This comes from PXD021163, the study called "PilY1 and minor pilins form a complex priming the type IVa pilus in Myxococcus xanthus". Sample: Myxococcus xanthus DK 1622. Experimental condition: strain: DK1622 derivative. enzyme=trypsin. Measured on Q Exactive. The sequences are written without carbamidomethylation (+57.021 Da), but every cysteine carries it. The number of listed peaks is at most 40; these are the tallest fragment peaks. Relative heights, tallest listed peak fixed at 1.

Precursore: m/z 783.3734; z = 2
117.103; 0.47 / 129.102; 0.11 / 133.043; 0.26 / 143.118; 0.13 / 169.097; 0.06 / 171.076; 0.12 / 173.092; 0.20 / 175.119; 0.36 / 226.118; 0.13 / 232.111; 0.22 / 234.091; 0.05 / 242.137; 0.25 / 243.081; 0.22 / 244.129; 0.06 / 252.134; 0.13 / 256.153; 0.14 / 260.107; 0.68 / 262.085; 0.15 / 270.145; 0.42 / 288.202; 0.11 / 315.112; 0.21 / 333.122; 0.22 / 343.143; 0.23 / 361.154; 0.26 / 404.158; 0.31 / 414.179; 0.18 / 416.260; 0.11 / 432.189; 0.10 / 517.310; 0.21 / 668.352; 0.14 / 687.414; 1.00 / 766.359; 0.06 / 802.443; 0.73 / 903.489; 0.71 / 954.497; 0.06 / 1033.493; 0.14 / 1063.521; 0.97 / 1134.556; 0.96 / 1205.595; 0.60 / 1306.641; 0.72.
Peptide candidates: {"VCTAACTDGLTQLR": "high"}
Molecular formula: C62H108N20O23S2
Error: -1.0 ppm
Matched intensity: 80%
Bond coverage: 11 of 13
From protein: Lipoprotein (MXAN_5390, Q1D1D6)
Protein's organism: Myxococcus xanthus
Precursor neutral mass: 1564.732 Da
Peaks accounted for:
133.043: imm. C(cam)
173.092: int(TA)
175.119: y1
226.118: int(TAA-H2O)
232.111: a2
234.091: int(CT-CO)
244.129: int(TAA)
260.107: b2
262.085: int(CT)
288.202: y2
315.112: int(CTA-H2O)
333.122: int(CTA)
343.143: b3-H2O
361.154: b3
404.158: int(CTAA)
414.179: b4-H2O
416.260: y3
432.189: b4
517.310: y4
687.414: y6
802.443: y7
903.489: y8
1063.521: y9
1134.556: y10
1205.595: y11
1306.641: y12